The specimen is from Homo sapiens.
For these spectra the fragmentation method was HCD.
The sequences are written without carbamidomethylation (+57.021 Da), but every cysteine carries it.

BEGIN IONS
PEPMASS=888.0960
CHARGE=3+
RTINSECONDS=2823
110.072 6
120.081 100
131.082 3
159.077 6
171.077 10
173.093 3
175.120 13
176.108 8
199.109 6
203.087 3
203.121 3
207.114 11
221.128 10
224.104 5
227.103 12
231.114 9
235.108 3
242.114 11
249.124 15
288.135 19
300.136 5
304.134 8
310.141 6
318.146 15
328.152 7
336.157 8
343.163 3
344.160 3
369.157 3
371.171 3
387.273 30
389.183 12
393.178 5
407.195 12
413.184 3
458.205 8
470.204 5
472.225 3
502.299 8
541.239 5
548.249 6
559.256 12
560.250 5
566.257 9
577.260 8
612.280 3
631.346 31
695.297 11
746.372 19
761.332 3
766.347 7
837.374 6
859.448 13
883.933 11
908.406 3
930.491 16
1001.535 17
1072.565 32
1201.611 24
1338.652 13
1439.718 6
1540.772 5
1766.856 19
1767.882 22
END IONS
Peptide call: ASFTSTAMVPETTHEAAAIDEDVLR
Posterior probability: 0.99
Mods: none | Chemical formula: C113H180N30O42S | Calculated monoisotopic mass: 2661.2592 Da | Precursor mass error: +2.6 ppm | Share of listed intensity explained: 78% | From protein: RING-type E3 ubiquitin-protein ligase PPIL2 (PPIL2, Q13356)
Explained peaks: immonium H 110.072; immonium F 120.081; a2 131.082; b2 159.077; int. TA 173.093; y1 175.120; int. PE-CO 199.109; int. AM 203.087; int. SF-CO 207.114; int. FT-CO 221.128; int. PE 227.103; int. FT-H2O 231.114; int. SF 235.108; int. FT 249.124; b3-H2O 288.135; int. TAM 304.134; int. PET-H2O 310.141; int. SFT-H2O 318.146; int. PET 328.152; int. SFT 336.157; int. EAAA 343.163; y3 387.273; b4-H2O 389.183; b4 407.195; y4 502.299; int. PETTH 566.257; b6-H2O 577.260; y5 631.346; y6 746.372; y7 859.448; y16²⁺ 883.933; y8 930.491; y9 1001.535; y10 1072.565; y11 1201.611; y12 1338.652; y13 1439.718; y14 1540.772; y16 1766.856